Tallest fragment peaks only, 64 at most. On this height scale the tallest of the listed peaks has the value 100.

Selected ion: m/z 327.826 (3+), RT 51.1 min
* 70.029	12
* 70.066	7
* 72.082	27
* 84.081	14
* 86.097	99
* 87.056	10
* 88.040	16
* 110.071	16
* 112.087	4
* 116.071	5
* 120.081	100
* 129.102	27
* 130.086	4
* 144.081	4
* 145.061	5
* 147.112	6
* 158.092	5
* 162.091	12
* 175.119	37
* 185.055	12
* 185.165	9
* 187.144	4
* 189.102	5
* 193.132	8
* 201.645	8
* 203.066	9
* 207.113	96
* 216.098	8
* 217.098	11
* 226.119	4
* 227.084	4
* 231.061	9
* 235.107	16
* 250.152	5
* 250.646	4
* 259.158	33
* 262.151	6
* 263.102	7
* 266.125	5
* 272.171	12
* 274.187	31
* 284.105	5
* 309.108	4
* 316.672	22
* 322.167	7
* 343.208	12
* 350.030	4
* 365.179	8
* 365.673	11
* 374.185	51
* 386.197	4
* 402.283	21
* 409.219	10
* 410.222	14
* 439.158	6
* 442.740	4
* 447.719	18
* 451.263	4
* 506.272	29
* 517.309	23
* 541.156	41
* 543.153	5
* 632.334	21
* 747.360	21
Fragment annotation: 175.119 y1 | 274.187 y2 | 402.283 y3 | 201.645 y3(2+) | 517.309 y4 | 259.158 y4(2+) | 632.334 y5 | 316.672 y5(2+) | 747.360 y6 | 374.185 y6(2+) | 447.719 y7(2+) | 235.107 b2 | 158.092 y1-NH3 | 193.132 y3-NH3(2+) | 250.152 y4-H2O(2+) | 250.646 y4-NH3(2+) | 365.179 y6-H2O(2+) | 365.673 y6-NH3(2+) | 217.098 b2-H2O | 207.113 a2 | 203.066 DD-CO internal | 231.061 DD internal | 263.102 FD internal | 72.082 imm V | 84.081 imm K-NH3 | 88.040 imm D | 112.087 imm R-NH3 | 120.081 imm F
Peptide call: SFDDDKVR (99%)
Modified residues: none | Molecular formula: C41H64N12O16 | Calculated mass: 980.4563 Da | Intensity explained: 60% | Cleavages seen: 7 of 7 | Observed mass: 980.456 Da | Stretches of unproven order: none

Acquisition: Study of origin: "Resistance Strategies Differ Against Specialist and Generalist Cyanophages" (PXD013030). Recorded for this sample: organism: Synechococcus; treatment: cyanophage infection. Proteins were cut into peptides with trypsin. Acquisition: HCD on Q Exactive.